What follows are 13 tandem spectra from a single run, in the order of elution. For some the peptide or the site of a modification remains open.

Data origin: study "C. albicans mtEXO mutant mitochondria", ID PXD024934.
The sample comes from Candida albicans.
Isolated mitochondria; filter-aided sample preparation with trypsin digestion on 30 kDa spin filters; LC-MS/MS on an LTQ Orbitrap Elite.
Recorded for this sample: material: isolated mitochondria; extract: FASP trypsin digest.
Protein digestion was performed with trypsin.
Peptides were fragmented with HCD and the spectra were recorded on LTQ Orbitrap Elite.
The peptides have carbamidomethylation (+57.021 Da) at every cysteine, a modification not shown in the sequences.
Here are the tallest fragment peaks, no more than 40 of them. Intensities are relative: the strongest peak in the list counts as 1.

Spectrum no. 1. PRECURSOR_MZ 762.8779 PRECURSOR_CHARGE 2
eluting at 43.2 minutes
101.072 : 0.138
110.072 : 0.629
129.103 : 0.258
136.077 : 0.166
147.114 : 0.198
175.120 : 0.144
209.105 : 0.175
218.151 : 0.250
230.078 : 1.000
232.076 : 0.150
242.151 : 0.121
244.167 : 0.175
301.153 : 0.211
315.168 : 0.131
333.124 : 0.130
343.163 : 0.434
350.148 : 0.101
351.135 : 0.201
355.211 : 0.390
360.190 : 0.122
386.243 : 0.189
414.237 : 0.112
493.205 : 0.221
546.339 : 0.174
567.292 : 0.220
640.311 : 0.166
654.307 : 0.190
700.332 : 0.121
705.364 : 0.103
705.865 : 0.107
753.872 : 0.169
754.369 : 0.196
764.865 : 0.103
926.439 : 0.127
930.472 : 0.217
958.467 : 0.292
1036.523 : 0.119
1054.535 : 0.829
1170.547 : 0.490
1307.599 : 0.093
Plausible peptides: unidentified

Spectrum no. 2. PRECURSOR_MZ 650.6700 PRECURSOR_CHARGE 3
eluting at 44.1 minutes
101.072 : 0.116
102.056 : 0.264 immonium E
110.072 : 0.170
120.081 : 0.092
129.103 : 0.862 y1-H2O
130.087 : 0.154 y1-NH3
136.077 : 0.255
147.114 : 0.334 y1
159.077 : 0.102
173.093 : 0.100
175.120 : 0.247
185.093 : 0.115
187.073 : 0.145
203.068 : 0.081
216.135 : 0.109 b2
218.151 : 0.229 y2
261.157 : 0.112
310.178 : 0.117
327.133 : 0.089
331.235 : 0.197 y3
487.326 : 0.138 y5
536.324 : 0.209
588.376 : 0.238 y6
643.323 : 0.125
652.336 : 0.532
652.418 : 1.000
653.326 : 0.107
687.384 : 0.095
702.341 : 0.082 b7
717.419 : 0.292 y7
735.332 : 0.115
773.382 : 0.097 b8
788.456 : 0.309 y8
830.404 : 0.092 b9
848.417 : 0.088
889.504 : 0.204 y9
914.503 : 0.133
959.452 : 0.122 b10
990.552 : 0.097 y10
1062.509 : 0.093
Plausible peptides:
1. SKDVNSAAGETTAETGVIAK via the M+1 peak | 99%
Calculated monoisotopic mass: 1947.9749 Da
Explained intensity: 47%

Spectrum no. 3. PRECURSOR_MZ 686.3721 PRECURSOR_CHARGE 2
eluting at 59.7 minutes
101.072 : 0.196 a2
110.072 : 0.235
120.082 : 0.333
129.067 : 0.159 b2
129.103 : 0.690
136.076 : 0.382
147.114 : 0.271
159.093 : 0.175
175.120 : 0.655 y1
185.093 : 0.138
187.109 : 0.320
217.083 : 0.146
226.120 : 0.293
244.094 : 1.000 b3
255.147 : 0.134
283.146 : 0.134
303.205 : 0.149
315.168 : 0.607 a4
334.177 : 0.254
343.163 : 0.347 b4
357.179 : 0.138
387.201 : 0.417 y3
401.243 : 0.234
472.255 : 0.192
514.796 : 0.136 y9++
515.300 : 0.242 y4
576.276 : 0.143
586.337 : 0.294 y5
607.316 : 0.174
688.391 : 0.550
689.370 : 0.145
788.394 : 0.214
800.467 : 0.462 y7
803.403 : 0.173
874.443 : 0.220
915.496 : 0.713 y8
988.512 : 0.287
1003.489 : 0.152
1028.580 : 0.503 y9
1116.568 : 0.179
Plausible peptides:
1. AGDVLDLTAKPDR via the M+1 peak | 99%
Calculated monoisotopic mass: 1369.7201 Da
Explained intensity: 47%

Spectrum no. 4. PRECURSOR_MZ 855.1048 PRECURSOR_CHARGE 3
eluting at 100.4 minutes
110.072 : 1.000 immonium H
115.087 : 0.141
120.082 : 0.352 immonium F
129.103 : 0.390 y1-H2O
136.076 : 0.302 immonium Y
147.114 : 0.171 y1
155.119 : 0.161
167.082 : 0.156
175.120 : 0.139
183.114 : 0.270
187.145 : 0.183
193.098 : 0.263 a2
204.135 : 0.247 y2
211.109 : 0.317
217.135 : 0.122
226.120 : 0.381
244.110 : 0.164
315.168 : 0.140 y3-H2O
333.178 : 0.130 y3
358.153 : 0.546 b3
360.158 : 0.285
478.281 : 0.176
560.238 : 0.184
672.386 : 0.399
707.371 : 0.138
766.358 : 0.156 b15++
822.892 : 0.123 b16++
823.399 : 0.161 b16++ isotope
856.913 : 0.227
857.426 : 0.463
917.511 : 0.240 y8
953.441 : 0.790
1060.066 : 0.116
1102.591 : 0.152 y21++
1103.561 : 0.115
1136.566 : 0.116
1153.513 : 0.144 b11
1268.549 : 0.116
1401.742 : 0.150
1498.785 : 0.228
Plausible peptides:
1. YGHPDGEQPATHGIALPQFLVEGK via the M+2 peak | 90%
Calculated monoisotopic mass: 2560.2710 Da
Explained intensity: 45%

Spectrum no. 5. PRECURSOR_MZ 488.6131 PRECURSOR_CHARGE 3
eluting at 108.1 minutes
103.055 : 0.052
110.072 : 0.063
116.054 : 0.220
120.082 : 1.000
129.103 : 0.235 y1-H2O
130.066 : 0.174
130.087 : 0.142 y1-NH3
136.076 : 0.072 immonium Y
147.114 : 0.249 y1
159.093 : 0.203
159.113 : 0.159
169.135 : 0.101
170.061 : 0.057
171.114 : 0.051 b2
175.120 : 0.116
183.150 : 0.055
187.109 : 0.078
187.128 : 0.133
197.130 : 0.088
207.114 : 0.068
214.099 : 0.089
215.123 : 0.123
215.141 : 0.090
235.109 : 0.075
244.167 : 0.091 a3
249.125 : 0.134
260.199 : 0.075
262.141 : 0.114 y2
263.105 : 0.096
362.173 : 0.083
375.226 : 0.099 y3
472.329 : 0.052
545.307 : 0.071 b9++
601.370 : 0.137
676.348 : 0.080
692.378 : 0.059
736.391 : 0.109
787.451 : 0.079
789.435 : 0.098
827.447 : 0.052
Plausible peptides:
1. GLTRKIYQELDK | 75%

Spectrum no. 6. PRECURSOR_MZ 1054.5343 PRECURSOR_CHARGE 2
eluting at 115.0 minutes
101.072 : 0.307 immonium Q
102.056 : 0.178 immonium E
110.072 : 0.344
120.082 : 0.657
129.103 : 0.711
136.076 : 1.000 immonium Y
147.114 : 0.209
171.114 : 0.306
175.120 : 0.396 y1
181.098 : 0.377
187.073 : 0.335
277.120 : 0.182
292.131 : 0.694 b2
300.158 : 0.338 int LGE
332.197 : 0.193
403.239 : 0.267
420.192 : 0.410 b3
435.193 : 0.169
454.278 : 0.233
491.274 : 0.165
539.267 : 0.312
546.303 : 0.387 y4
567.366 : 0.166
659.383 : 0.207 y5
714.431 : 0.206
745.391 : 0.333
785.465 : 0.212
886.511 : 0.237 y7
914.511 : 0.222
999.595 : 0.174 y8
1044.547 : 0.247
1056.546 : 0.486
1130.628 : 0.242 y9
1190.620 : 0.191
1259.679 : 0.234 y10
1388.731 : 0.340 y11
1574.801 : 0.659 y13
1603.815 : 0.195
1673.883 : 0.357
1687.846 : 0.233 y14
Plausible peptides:
1. YQQLGEEEMLNLIENKR via the M+1 peak | 99%
Calculated monoisotopic mass: 2106.0416 Da
Explained intensity: 46%

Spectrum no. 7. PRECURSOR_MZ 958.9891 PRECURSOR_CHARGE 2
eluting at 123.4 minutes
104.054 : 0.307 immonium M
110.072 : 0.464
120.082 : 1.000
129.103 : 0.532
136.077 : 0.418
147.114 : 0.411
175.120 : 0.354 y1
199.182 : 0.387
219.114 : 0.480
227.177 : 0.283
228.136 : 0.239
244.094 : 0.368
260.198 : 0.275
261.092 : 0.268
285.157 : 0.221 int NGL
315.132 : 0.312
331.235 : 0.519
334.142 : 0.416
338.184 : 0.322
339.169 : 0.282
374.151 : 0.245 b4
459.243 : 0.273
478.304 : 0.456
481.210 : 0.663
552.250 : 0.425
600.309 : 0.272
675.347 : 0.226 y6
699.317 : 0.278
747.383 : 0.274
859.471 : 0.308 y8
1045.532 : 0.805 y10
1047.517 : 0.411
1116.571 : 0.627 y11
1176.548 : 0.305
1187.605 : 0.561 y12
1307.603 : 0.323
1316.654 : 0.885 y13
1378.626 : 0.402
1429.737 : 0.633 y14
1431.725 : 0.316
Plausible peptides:
1. MANGLIEAAGEALTSTNPR via the M+1 peak | 99%
Calculated monoisotopic mass: 1914.9469 Da
Explained intensity: 31%

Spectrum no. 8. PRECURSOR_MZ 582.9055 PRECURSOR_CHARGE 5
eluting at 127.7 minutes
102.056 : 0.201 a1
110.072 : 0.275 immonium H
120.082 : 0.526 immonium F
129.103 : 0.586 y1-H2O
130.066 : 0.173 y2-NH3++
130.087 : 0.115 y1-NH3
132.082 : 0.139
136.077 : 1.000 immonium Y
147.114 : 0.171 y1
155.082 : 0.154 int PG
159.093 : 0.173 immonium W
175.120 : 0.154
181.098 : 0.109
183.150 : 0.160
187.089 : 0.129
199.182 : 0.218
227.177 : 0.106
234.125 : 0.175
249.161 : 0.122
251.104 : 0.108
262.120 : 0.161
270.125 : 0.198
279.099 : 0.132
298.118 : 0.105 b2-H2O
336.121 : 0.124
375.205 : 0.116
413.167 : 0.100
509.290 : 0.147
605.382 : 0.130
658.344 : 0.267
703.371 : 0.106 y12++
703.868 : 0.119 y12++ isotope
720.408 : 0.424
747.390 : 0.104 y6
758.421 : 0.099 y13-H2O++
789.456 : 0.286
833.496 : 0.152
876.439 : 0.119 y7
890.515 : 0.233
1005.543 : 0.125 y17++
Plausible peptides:
1. EWLYLHGFIDTKPGIYVEDLDKEK via the M+2 peak | 60%

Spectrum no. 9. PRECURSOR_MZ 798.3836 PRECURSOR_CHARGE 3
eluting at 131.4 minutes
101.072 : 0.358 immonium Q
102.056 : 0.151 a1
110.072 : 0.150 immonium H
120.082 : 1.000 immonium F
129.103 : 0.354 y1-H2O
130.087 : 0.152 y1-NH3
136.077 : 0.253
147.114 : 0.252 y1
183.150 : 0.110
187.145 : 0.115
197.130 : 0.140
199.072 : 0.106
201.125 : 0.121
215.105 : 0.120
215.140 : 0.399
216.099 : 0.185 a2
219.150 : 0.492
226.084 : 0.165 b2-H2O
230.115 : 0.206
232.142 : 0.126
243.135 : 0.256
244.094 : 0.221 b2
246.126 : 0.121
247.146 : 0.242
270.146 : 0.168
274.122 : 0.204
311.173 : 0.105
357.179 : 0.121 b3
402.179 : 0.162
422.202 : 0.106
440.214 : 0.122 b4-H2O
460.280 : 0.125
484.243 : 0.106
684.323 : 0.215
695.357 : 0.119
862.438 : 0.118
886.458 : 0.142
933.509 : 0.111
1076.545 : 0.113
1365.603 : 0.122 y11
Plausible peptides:
1. ENLTLTQVQTFLEMDSHEEK via the M+1 peak | 30%
2. ENLTLTQ(+0.98)VQTFLEMDSHEEK | 15%
3. ENLTLTQVQ(+0.98)TFLEMDSHEEK | 10%
Deamidation and a 13C precursor both add about 1 Da.

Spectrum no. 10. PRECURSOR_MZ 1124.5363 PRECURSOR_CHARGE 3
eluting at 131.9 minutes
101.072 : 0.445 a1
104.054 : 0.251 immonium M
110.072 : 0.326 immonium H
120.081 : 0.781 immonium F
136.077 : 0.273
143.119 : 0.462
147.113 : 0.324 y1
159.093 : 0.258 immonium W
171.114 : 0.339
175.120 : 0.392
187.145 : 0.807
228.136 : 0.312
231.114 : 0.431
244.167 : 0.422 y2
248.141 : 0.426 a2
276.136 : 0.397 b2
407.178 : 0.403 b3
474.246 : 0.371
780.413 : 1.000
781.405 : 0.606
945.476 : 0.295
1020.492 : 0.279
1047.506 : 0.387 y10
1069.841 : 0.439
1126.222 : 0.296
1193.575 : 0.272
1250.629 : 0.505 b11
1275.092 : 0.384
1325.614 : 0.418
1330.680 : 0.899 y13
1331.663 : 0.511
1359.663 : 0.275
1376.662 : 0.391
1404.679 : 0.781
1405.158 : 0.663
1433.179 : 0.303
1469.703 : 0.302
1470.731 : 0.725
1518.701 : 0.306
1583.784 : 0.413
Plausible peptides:
1. QFMTPAPNIHLWNDMNEPSVFNGPETSAPK via the M+2 peak | 55%

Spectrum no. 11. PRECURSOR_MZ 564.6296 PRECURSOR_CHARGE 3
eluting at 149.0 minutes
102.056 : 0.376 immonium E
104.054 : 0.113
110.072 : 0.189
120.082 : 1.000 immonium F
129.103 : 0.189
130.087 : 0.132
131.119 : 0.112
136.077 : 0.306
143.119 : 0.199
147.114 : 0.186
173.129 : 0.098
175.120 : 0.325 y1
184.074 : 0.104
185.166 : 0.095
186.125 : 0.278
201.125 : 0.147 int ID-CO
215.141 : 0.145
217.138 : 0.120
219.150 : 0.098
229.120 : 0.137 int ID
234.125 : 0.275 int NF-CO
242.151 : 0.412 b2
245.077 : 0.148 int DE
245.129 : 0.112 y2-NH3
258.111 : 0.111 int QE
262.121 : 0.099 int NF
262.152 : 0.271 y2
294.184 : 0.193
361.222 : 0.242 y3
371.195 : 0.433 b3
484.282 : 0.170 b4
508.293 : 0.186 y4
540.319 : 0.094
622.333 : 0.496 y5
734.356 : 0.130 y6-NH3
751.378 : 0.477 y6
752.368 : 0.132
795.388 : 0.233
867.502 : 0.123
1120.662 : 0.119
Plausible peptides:
1. IQEIIDEVENFVSR via the M+1 peak | 99%
Calculated monoisotopic mass: 1689.8574 Da
Explained intensity: 63%

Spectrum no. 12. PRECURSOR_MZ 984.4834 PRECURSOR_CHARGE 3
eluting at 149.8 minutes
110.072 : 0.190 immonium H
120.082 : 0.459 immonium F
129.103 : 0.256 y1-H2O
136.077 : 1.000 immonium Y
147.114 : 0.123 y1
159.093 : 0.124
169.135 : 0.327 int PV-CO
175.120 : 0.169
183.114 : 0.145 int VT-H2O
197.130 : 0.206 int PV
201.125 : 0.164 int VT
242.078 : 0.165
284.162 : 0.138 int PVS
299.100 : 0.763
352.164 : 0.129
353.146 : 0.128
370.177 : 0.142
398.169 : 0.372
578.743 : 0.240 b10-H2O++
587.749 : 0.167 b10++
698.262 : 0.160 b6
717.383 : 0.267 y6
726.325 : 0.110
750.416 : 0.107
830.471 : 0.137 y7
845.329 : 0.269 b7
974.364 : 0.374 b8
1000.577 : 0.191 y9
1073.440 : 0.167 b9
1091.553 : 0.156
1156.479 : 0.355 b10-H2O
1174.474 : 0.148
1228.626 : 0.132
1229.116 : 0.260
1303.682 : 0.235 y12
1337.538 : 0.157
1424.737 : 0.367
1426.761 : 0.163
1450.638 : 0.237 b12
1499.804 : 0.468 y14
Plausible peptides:
1. HMQDEGFEVTYLPVSSEGLINLDDLK via the M+2 peak | 90%
Calculated monoisotopic mass: 2948.4114 Da
Explained intensity: 64%

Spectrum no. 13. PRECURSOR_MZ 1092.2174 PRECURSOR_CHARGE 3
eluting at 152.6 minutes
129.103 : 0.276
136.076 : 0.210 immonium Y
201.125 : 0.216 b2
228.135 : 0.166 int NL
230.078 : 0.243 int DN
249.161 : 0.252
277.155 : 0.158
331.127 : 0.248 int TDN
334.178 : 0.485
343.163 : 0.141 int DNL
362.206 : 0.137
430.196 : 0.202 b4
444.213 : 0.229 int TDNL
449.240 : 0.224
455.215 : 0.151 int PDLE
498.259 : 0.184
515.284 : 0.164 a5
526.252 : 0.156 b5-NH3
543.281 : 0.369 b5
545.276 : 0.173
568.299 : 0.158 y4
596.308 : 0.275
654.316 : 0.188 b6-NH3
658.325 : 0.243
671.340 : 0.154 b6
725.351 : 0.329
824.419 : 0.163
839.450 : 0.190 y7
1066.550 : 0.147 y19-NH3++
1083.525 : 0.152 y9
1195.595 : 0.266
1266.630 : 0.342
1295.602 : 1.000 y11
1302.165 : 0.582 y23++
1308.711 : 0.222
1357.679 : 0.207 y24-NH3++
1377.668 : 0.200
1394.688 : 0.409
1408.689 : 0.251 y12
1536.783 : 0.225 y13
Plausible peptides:
1. VTDNLQPDLELVDDAVKIPDEDSIAMVYR via the M+1 peak | 90%
Calculated monoisotopic mass: 3272.6122 Da
Explained intensity: 57%